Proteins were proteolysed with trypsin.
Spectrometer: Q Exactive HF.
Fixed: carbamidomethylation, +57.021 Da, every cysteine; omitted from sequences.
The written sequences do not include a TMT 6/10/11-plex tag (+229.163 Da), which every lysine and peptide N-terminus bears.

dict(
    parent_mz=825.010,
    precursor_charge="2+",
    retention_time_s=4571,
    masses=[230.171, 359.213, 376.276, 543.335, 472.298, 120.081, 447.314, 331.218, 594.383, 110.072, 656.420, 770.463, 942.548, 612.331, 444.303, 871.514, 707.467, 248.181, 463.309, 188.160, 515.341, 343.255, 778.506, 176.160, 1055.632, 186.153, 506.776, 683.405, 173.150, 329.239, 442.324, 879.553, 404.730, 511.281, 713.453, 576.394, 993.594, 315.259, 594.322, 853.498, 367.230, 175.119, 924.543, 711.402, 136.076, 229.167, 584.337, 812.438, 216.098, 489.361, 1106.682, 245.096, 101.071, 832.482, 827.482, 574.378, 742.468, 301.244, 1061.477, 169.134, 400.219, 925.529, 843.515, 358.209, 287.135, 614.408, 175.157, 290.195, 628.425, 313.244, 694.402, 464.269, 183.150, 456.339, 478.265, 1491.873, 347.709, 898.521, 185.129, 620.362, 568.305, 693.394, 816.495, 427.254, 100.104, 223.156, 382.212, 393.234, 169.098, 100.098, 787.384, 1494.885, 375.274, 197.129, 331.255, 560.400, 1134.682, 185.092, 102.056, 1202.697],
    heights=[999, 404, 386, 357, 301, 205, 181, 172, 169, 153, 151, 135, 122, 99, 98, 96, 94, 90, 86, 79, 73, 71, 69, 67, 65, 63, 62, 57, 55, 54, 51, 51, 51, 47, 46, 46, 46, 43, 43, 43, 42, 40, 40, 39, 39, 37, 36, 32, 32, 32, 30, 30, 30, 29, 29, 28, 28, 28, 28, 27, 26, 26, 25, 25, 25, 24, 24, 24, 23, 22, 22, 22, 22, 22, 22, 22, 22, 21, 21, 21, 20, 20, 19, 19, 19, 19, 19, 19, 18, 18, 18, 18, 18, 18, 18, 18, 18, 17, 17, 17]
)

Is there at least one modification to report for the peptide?
None.

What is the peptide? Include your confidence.
#1 ELALNTALFAK (prob. 99%)

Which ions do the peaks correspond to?
| m/z | ion |
|---|---|
| 376.276 | y1 +K |
| 447.314 | y2 +A |
| 594.383 | y3 +F |
| 707.467 | y4 +L |
| 778.506 | y5 +A |
| 879.553 | y6 +T |
| 993.594 | y7 +N |
| 1106.682 | y8 +L |
| 359.213 | b1 +E |
| 472.298 | b2 +L |
| 543.335 | b3 +A |
| 656.420 | b4 +L |
| 770.463 | b5 +N |
| 871.514 | b6 +T |
| 942.548 | b7 +A |
| 1055.632 | b8 +L |
| 1202.697 | b9 +F |
| 853.498 | b6-18 |
| 924.543 | b7-18 |
| 925.529 | b7-17 |
| 331.218 | a1 |
| 444.303 | a2 |
| 515.341 | a3 |
| 628.425 | a4 |
| 742.468 | a5 |
| 843.515 | a6 |
| 816.495 | precursor-17^2 |
| 185.129 | int LA |
| 216.098 | int NT |
| 287.135 | int NTA |
| 400.219 | int ALNT |
| 102.056 | immonium E |
| 120.081 | immonium F |
| 230.171 | intact tag |

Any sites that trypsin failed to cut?
No missed sites.

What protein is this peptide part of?
Sorting nexin-1 (Snx1, Q9WV80), residues 339 to 349.